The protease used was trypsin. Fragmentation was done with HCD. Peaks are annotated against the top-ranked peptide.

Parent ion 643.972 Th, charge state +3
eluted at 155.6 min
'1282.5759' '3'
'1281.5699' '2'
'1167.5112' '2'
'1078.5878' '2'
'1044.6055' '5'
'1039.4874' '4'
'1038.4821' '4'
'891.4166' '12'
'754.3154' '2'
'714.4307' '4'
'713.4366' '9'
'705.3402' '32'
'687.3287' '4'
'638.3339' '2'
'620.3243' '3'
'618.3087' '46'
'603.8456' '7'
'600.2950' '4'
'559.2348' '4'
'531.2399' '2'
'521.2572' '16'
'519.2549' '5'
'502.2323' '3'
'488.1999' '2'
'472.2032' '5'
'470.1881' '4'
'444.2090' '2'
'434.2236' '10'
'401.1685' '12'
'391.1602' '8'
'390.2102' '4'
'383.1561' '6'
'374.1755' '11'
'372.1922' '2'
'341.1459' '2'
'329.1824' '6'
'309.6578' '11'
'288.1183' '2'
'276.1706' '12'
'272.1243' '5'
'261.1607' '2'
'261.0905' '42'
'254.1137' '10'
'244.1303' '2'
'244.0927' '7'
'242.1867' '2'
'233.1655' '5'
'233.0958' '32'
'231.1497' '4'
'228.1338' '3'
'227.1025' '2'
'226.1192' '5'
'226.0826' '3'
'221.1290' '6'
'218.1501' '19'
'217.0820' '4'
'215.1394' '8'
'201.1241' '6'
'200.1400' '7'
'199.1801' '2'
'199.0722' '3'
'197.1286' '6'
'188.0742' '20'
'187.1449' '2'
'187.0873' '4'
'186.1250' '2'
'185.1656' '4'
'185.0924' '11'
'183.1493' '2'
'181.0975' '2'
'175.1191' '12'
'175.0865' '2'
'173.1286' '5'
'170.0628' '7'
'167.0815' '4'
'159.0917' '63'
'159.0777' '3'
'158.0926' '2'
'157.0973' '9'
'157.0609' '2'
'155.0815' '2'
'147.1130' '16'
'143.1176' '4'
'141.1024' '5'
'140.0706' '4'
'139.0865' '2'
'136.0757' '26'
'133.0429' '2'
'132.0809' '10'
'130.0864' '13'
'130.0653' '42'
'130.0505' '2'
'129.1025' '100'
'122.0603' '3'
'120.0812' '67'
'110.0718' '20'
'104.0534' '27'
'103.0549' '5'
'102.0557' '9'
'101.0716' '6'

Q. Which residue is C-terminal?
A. Residue: lysine (K).

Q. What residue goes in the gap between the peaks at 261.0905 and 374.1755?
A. A residue mass of 113.0841, that of leucine or isoleucine (L/I), matches the observed gap of 113.0850.

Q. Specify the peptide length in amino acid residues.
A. Residues: 16.

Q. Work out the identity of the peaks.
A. y(1) +K (147.1130) | y(2) +A (218.1501) | y(4) +SE (434.2236) | y(5) +S (521.2572) | y(6) +P (618.3087) | y(6)^2 (309.6578) | y(7) +S (705.3402) | y(8) +W (891.4166) | y(9) +F (1038.4821) | y(10) +E (1167.5112) | y(11) +N (1281.5699) | b(2) +ME (261.0905) | b(3) +I (374.1755) | b(8) (1039.4874) | y(1)-H2O (129.1025) | y(1)-NH3 (130.0864) | y(2)-H2O (200.1400) | y(2)-NH3 (201.1241) | y(3)-H2O (329.1824) | y(6)-H2O (600.2950) | y(7)-H2O (687.3287) | a(2) (233.0958) | internal SP-CO (157.0973) | internal SP-H2O (167.0815) | internal SP (185.0924) | internal SE-H2O (199.0722) | internal SE (217.0820) | internal NE-H2O (226.0826) | internal IF-CO (233.1655) | internal NE (244.0927) | internal SPS-H2O (254.1137) | internal IF (261.1607) | internal SPS (272.1243) | internal FK (276.1706) | internal SEA (288.1183) | internal FKN (390.2102) | internal NEF (391.1602) | internal PSSE (401.1685) | internal PSSEA (472.2032) | internal FKNE (519.2549) | E immonium (102.0557) | M immonium (104.0534) | F immonium (120.0812) | W immonium (159.0917)

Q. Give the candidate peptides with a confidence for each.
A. MEIFKNEFWSPSSEAK
Match confidence: near certain

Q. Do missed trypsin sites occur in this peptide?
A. Missed after K5; count 1.

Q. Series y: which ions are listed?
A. y1, y2, y4, y5, y6, y7, y8, y9, y10 and y11.